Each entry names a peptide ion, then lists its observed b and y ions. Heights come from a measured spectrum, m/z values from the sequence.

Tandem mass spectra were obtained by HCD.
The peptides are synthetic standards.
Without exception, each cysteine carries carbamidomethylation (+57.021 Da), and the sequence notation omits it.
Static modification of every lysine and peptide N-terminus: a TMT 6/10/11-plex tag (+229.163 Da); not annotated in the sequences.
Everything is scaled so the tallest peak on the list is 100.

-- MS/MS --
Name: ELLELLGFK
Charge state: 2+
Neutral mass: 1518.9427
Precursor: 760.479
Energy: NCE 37
#m/e,I(rel),label
359.21,90,b1
376.28,50,y1
472.30,73,b2
523.34,27,y2
580.37,93,y3
581.38,27,y8^2
585.38,51,b3
693.45,51,y4
714.42,100,b4
806.53,36,y5
827.51,62,b5
935.58,26,y6
940.59,28,b6
997.61,17,b7
1048.66,18,y7
1144.68,5,b8
1161.74,13,y8

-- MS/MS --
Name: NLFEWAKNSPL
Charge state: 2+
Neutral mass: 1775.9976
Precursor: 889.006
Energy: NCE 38
#m/e,I(rel),label
229.15,27,y2
316.19,2,y3
344.21,100,b1
457.30,70,b2
604.37,40,b3
674.39,36,b7^2
731.42,52,b8^2
733.41,71,b4
774.93,50,b9^2
787.49,25,y5
823.46,3,b10^2
858.52,25,y6
919.49,25,b5
990.52,22,b6
1044.60,17,y7
1173.65,13,y8
1320.71,12,y9
1433.80,5,y10
1461.83,2,b8
1548.86,3,b9

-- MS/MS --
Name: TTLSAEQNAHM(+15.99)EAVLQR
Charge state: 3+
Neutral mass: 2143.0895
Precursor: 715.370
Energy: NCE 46
#m/e,I(rel),label
175.12,100,y1
303.18,13,y2
331.22,30,b1
416.26,14,y3
432.27,49,b2
515.33,11,y4
545.35,45,b3
586.37,34,y5
632.38,75,b4
703.42,62,b5
832.46,49,b6
960.52,18,b7
1074.56,17,b8
1145.60,6,b9

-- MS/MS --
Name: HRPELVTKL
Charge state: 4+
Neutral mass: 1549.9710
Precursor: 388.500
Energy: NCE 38
#m/e,I(rel),label
132.10,26,y1
250.48,4,b4^3
262.17,5,b2^2
310.70,3,b3^2
375.22,100,b4^2
431.76,36,b5^2
473.97,9,b8^3
481.29,14,b6^2
489.36,25,y2
523.33,3,b2
531.82,6,b7^2
590.41,6,y3
749.43,3,b4
862.51,3,b5

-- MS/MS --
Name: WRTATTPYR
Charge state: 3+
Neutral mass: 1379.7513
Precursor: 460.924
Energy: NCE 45
#m/e,I(rel),label
175.12,100,y1
218.12,7,y3^2
286.68,15,b2^2
337.20,6,b3^2
338.18,15,y2
372.72,5,b4^2
416.25,23,b1
423.25,9,b5^2
435.24,39,y3
473.77,5,b6^2
536.28,10,y4
637.33,10,y5
708.37,8,y6
809.42,13,y7
845.48,2,b5